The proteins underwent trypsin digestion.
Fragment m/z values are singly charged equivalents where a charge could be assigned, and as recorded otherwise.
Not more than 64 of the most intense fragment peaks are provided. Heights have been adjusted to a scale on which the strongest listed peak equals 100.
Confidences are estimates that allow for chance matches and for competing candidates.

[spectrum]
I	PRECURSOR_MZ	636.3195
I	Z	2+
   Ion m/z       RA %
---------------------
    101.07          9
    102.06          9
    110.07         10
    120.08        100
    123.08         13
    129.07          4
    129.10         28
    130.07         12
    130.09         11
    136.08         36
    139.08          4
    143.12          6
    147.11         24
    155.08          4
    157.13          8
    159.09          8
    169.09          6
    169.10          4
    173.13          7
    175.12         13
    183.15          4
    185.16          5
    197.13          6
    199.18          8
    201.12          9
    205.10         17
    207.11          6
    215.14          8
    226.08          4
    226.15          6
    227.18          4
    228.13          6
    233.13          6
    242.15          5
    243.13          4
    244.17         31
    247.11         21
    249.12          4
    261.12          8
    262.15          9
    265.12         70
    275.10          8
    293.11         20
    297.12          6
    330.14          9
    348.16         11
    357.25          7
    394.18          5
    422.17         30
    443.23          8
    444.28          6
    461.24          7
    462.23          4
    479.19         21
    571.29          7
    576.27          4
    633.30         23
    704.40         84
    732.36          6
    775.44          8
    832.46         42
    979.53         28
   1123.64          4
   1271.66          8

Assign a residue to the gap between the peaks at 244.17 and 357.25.
Taking the difference yields 113.08, in agreement with leucine or isoleucine (L/I), residue mass 113.08.

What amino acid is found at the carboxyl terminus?
Lysine (K)

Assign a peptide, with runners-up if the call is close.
{"EYFGAPYSLPK": 0.99}

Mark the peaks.
GA-CO internal at 101.07, a1 at 102.06, immonium F at 120.08, GA internal at 129.07, y1-H2O at 129.10, y1-NH3 at 130.09, immonium Y at 136.08, y1 at 147.11, AP internal at 169.10, SL-CO internal at 173.13, SL internal at 201.12, FG internal at 205.10, y2-H2O at 226.15, PY-CO internal at 233.13, y2 at 244.17, PY internal at 261.12, a2 at 265.12, b2-H2O at 275.10, b2 at 293.11, PYS-H2O internal at 330.14, PYS internal at 348.16, y3 at 357.25, b3-H2O at 422.17, y4 at 444.28, PYSL internal at 461.24, b4-H2O at 479.19, y6 at 704.40, y7 at 775.44, y8 at 832.46, y9 at 979.53

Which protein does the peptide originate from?
Aminopeptidase (LOC104247919, A0A1U7YUA0, Nicotiana sylvestris), residues 252 to 262; the same sequence is also encoded elsewhere (other genes: 2).

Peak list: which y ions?
y1, y2, y3, y4, y6, y7, y8 and y9.

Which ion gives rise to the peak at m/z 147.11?
The peak at m/z 147.11 comes from y1, that is, the last residue (K), charge 1+.

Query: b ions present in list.
b2.